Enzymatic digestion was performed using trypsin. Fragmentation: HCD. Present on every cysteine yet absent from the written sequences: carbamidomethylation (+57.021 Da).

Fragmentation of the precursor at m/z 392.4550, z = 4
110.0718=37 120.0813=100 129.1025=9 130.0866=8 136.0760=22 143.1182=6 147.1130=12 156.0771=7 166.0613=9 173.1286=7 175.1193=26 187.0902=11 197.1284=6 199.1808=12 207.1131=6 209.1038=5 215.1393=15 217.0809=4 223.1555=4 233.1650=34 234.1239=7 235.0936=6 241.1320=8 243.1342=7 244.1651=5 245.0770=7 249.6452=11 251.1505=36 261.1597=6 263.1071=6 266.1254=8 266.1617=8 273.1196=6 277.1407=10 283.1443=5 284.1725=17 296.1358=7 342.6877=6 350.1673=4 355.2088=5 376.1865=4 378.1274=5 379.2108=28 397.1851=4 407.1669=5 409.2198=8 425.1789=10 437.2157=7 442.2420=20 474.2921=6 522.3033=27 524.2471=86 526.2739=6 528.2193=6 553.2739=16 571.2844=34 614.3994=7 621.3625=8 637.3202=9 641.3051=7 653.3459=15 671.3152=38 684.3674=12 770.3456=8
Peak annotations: 120.08: immonium F | 110.07: immonium H | 251.15: b(2) | 571.28: y(5) | 379.21: b(3) | 442.24: y(4) | 284.17: y(2) | 553.27: y(5)-H2O | 215.14: internal EL-CO | 147.11: y(1) | 684.37: y(6) | 425.18: internal ESAH | 277.14: y(5)-H2O^2 | 129.10: y(1)-H2O | 266.16: y(2)-H2O | 266.13: internal HQ | 130.09: y(1)-NH3 | 770.35: b(6) | 245.08: internal DE | 296.14: internal SAH | 243.13: internal EL | 641.31: b(5) | 342.69: y(6)^2 | 528.22: internal HQFD | 526.27: b(4) | 209.10: internal AH | 355.21: y(3) | 217.08: internal ES | 223.16: a(2)
Best match: IHQFDELIESAHK
Est. probability: 0.99
Matched intensity: 51% | Bonds covered: 11 of 12 | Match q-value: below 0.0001 | Measured neutral mass: 1565.791 Da